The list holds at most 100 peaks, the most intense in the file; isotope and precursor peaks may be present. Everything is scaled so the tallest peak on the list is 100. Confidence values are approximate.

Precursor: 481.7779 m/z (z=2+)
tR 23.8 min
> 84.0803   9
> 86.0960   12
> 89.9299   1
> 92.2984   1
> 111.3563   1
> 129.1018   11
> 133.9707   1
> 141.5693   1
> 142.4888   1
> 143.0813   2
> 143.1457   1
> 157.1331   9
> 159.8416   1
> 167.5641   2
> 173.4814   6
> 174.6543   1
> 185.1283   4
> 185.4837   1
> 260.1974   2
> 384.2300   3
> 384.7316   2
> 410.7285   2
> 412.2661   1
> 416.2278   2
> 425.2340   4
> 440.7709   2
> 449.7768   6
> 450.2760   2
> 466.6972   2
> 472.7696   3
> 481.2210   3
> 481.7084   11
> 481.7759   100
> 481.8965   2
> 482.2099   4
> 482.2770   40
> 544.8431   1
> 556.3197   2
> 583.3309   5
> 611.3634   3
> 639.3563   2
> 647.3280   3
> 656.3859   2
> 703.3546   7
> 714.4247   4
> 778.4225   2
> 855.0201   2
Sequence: ALARSGM[Oxidation]KI, very high, 99%
Mods: oxidation on M7; Calculated mass: 961.5379 Da; Matched intensity: 71%; Cleavages seen: 5 of 8; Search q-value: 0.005; Protein: Small ribosomal subunit protein uS11 (RPS14, P62263); Protein positions: 118-126; Species: Homo sapiens; Precursor neutral mass: 961.541 Da
Fragment matches:
260.1974: y2
778.4225: y7
185.1283: b2
412.2661: b4
556.3197: b6
703.3546: b7
416.2278: b8++
714.4247: y7-CH4SO
639.3563: b7-CH4SO
157.1331: a2
449.7768: precursor-CH4SO++
472.7696: precursor-H2O++
481.7759: precursor++
84.0803: immonium K-NH3
86.0960: immonium L/I
450.2760: precursor-CH4SO++ 13C
482.2770: precursor++ 13C

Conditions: The biological source of the sample is Homo sapiens. Experimental condition: run type: fraction series; strain: SK-N-MC expressing HLA-A*02:01; material: cells; health: Ewing sarcoma; treatment: interferon gamma; dose: 100 IU/mL; time: 24 h; extract: HLA class I peptides (bb7.2 immunoprecipitation); fraction: 5. Peptides analyzed as is, no protease digest. These are HCD spectra acquired on Orbitrap Fusion.